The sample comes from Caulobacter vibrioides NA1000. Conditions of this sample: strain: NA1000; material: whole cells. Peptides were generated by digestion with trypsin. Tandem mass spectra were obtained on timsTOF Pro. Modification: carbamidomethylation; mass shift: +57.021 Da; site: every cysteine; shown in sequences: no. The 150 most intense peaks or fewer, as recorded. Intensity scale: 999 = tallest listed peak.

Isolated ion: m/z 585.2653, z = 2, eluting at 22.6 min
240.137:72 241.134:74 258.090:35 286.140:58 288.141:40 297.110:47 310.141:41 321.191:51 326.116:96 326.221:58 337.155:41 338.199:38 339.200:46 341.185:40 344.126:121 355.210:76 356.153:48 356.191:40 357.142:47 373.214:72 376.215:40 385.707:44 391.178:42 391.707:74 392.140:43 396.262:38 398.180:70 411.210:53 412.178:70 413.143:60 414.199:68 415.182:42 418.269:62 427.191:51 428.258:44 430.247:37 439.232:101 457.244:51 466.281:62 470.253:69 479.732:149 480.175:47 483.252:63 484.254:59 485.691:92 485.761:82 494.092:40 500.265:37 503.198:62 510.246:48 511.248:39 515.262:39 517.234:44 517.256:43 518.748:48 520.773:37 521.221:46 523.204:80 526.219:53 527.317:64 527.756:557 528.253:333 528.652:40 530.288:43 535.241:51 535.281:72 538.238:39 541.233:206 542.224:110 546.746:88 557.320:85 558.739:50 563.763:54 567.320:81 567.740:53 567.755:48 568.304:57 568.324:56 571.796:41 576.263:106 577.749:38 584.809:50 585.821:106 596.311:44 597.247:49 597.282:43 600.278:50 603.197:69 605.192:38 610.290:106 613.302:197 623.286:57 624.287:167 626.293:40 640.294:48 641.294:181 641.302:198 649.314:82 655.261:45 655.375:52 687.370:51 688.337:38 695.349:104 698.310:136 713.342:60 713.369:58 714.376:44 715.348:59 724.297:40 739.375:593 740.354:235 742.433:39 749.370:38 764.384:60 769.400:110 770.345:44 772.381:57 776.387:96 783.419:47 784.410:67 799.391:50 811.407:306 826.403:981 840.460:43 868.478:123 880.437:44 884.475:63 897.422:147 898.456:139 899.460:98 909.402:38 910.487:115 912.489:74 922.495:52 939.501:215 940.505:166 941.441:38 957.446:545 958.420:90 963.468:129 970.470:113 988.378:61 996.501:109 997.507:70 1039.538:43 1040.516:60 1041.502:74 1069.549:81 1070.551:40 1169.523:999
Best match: DPMSGDTYRK (almost certain)
Mods: none
Chemical formula: C48H76N14O18S
Calculated mass: 1168.5183 Da
Matched intensity: 33%
Backbone bonds with an ion: 6 of 9
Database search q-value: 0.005
Protein: 30S ribosomal protein S1 (CCNA_03702, A0A0H3CCW5)
Protein's organism: Caulobacter vibrioides
Precursor neutral mass: 1168.516 Da
Cleavage: one end was not made by the enzyme
Ion assignments:
326.116: b3-H2O
344.126: b3
413.143: b4-H2O
466.281: y3
503.198: b9-H2O^2
518.748: y9-H2O^2
527.756: y9^2
528.253: y9^2 M+1
567.320: y4
576.263: precursor-H2O^2
603.197: b6
739.375: y6
826.403: y7
957.446: y8
1169.523: precursor